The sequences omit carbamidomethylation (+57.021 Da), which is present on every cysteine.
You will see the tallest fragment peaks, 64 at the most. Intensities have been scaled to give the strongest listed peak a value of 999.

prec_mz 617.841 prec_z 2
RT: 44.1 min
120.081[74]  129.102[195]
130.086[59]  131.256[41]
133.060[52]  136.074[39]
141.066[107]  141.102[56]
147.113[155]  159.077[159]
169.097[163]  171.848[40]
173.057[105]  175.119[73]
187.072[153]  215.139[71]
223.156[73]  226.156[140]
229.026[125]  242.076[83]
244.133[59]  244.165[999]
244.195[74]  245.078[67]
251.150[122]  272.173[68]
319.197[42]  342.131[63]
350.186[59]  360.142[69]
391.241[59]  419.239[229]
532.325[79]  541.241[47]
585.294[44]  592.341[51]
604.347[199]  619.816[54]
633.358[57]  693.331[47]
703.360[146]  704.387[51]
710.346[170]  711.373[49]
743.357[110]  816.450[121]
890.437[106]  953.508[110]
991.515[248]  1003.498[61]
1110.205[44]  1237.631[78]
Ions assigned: 129.102 y1-H2O+ | 130.086 y1-NH3+ | 141.102 a2+ | 147.113 y1+ | 169.097 b2+ | 215.139 internal-IT | 223.156 internal-IH-CO | 226.156 y2-H2O+ | 244.165 y2+ | 251.150 internal-IH | 419.239 b4+ | 532.325 b5+ | 585.294 y6-NH3+ | 703.360 y7+ | 816.450 y8+ | 953.508 y9+ | 991.515 b10+
Best candidate: PAIHITAATDPK 99%
Modified residues: none | Elemental formula: C55H91N15O17 | Monoisotopic mass: 1233.6717 Da | Cleavages seen: 6 of 11 | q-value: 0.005 | Organism: Homo sapiens | Observed mass: 1233.667 Da | Order taken from the database: P1-A2, T6-D10

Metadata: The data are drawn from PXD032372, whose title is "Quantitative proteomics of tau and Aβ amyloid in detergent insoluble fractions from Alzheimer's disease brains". Organism(s): Homo sapiens. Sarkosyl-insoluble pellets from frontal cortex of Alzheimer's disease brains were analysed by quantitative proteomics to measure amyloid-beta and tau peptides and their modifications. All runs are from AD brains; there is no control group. Experimental condition: material: frontal cortex; clinical group: Alzheimer's disease. Protease: trypsin. These are HCD spectra acquired on Orbitrap Eclipse.